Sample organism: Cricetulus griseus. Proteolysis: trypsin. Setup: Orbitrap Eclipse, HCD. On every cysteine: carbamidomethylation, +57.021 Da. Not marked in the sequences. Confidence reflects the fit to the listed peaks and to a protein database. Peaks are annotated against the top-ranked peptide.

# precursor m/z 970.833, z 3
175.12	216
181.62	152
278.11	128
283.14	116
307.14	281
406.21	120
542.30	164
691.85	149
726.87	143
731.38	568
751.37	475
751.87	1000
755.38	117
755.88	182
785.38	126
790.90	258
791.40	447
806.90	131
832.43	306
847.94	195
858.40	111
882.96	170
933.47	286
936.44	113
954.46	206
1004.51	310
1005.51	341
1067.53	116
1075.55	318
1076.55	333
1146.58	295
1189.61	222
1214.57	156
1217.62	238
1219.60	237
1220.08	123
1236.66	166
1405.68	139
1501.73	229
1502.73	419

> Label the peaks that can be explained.
* 307.14 = y2
* 406.21 = y3
* 731.38 = y6
* 832.43 = y7
* 933.47 = y8
* 1004.51 = y9
* 1075.55 = y10
* 1146.58 = y11
* 1217.62 = y12
* 278.11 = b2
* 1067.53 = b9
* 726.87 = b14(2+)
* 755.38 = b15(2+)
* 790.90 = b16(2+)
* 882.96 = b18(2+)
* 755.88 = b15(2+) iso1
* 791.40 = b16(2+) iso1
* 1005.51 = y9 iso1
* 1076.55 = y10 iso1

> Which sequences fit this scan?
- NYNPQSHIISGGLAGALAAAATTPLDVCK (confidence 0.99)

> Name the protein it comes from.
Mitoferrin-1 (Slc25a37, A0A8C2LPN6), residues 230 to 258; it is shared, with other genes numbering 1.

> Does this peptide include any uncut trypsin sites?
No, none.